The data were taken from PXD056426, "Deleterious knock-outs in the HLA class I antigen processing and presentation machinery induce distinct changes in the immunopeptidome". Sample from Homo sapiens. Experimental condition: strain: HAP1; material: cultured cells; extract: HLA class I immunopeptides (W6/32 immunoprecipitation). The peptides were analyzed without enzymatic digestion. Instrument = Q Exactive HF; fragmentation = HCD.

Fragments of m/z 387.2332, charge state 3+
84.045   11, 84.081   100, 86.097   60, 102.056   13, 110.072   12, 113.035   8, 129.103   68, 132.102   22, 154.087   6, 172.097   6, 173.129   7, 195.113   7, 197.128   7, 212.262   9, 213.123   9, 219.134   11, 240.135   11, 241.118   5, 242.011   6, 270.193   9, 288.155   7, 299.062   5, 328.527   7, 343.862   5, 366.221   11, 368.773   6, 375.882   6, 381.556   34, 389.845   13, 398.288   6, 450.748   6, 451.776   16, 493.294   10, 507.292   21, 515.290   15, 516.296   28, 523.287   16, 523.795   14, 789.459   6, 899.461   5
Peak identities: [(84.045, "imm. E-18"), (84.081, "imm. K-17"), (86.097, "imm. L/I"), (102.056, "imm. E"), (132.102, "y1"), (219.134, "y2"), (240.135, "b2-18"), (241.118, "b2-17"), (381.556, "parent-17(3+)"), (398.288, "LRK internal"), (451.776, "y8(2+)"), (507.292, "y9-18(2+)"), (516.296, "y9(2+)")]
Candidate: KESALRKQSL
Chance of being right: 0.90
Molecular formula: C49H90N16O16 | Theoretical neutral mass: 1158.6721 Da | Mass error: +4.9 ppm | From protein: Transforming acidic coiled-coil-containing protein 3 (TACC3, Q9Y6A5) | Location: 550-559 | Species: Homo sapiens | Precursor neutral mass: 1158.678 Da | Order taken from the database: S3-Q8